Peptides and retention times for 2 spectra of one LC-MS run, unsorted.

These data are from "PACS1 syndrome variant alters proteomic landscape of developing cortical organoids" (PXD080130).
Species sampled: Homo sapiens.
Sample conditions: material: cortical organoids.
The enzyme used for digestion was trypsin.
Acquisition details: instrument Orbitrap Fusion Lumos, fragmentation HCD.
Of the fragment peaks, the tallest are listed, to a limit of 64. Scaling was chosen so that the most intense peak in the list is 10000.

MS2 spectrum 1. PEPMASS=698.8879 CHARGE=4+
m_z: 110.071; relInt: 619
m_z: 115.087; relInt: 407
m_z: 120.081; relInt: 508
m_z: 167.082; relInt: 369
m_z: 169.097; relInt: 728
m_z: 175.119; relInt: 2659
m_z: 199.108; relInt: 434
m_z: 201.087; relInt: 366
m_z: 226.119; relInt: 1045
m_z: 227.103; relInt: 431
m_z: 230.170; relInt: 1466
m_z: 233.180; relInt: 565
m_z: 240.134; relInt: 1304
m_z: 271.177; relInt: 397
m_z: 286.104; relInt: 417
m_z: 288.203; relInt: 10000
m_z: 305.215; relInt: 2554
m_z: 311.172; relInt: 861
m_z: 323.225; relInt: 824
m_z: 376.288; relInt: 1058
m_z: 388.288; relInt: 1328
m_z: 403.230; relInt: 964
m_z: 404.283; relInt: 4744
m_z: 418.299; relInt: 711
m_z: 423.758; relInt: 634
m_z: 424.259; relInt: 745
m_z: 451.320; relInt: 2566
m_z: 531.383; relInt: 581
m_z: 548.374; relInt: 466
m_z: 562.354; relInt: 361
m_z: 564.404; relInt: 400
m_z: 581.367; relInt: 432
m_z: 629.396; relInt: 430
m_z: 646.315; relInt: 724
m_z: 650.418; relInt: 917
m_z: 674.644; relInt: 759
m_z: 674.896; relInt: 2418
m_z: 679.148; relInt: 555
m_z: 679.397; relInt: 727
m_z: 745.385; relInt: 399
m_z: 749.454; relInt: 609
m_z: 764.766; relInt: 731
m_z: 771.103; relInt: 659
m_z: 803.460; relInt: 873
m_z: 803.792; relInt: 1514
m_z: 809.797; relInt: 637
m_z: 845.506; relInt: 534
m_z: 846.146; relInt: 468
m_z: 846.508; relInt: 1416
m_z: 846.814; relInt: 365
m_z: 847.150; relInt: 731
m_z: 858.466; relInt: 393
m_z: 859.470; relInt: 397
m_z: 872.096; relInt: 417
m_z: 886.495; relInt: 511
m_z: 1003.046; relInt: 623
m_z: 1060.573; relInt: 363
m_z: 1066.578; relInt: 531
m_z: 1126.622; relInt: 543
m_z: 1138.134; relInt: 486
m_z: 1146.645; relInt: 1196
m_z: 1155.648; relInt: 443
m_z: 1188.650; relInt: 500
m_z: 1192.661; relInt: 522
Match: [+304.2071]-VPQAEGPPK[+304.2071]RVS[+79.9663]LVGADDLR
Certainty: secure
Interpreted peaks:
y1 +R	175.12
y2 +L	288.20
y3 +D	403.23
y6 +GAD	646.32
y7 +V	745.39
y8 +L	858.47
b1 +[+304.2071]-V	404.28
b3 +PQ	629.40
b6 +AEG	886.50
y2-NH3	271.18
a1	376.29
intact tag	305.22
y8 isotope	859.47
Recorded at 92.0 min

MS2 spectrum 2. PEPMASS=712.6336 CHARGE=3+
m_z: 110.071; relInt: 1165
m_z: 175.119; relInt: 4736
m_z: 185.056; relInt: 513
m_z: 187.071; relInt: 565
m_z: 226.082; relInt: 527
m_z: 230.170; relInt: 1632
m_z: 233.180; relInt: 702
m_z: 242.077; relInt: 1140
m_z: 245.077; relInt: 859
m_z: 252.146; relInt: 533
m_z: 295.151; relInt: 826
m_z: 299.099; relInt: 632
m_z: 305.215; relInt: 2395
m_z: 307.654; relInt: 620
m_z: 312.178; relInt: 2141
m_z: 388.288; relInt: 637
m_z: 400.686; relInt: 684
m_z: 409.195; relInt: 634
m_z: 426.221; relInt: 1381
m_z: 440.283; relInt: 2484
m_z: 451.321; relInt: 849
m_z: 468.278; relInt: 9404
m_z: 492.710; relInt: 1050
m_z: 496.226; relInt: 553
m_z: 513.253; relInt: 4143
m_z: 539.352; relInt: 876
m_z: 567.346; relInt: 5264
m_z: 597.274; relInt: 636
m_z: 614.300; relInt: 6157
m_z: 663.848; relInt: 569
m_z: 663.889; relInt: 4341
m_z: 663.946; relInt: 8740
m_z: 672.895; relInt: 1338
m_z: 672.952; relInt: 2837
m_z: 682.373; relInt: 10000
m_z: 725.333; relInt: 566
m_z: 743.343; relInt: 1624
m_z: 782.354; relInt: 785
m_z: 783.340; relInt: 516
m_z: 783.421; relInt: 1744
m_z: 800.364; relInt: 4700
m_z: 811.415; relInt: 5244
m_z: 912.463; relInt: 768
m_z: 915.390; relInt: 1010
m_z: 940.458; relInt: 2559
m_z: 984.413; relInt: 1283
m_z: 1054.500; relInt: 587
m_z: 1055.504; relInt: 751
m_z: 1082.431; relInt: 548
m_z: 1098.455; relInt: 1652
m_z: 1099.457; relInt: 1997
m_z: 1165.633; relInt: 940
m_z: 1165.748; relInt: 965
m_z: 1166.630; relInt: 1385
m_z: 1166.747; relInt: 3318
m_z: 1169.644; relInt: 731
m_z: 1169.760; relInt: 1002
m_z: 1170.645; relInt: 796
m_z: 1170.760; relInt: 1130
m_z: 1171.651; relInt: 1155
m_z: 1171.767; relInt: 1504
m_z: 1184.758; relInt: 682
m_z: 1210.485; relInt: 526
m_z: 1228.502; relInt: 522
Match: [+304.2071]-YVDEENS[+79.9663]DGETSNHR
Certainty: secure
Interpreted peaks:
y1 +R	175.12
y2 +H	312.18
y3 +N	426.22
y4 +S	513.25
y5 +T	614.30
y5++	307.65
y6 +E	743.34
y7 +G	800.36
y7++	400.69
y8 +D	915.39
b1 +[+304.2071]-Y	468.28
b2 +V	567.35
b3 +D	682.37
b4 +E	811.42
b5 +E	940.46
b6 +N	1054.50
y2-NH3	295.15
y3-NH3	409.20
y4-NH3	496.23
y5-NH3	597.27
y6-H2O	725.33
y7-H2O	782.35
y7-NH3	783.34
y9-H3PO4	984.41
y9-H3PO4++	492.71
y10-H3PO4	1098.46
a1	440.28
a2	539.35
a4	783.42
a5	912.46
internal GE	187.07
internal DE	245.08
immonium H	110.07
intact tag	305.22
b6 isotope	1055.50
y10-H3PO4 isotope	1099.46
Recorded at 36.5 min